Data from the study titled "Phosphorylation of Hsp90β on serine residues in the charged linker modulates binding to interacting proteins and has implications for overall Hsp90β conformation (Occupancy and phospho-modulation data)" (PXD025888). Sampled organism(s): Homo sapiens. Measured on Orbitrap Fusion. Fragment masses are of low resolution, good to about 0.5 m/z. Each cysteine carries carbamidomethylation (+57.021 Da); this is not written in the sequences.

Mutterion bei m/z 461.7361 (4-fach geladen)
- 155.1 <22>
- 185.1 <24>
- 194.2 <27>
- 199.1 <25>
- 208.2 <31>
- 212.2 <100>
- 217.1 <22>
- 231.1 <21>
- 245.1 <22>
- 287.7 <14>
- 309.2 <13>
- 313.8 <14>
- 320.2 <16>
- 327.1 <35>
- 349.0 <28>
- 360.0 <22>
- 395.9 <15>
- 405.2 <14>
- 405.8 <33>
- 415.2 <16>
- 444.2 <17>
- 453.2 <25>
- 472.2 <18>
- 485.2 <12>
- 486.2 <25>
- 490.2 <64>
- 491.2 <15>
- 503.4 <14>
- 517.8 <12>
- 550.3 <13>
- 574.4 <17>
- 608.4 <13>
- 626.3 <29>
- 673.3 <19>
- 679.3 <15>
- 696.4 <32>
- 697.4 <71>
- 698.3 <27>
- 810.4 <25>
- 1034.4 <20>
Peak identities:
  155.1 y1
  194.2 y2-H2O
  208.2 b2
  212.2 y2
  287.7 b5 2+
  309.2 y3-H2O
  327.1 y3
  395.9 b7 2+
  405.8 y7 2+
  444.2 b8-H2O 2+
  453.2 b8 2+
  472.2 y4-H2O
  490.2 y4
  491.2 y4 iso1
  517.8 b9 2+
  574.4 b5 or b10 2+
  608.4 y5-H2O
  626.3 y5
  679.3 y6-H2O
  697.4 y6
  698.3 y6 iso1
  810.4 y7
  1034.4 b9
Call: AK[Label:13C(6)15N(2)]K[Label:13C(6)15N(2)]DDTDDEIAK[Label:13C(6)15N(2)]YDGK[Label:13C(6)15N(2)] [secure, 99%]
Modified residues: a heavy SILAC label on K2, a heavy SILAC label on K3, a heavy SILAC label on K12 and a heavy SILAC label on K16; Monoisotopic mass: 1842.9153 Da; Error: +0.0 ppm; Intensity explained: 66%; Bonds covered: 11 of 15; Organism: Homo sapiens; Order taken from the database: A1-K2, K3-D5, T6-D7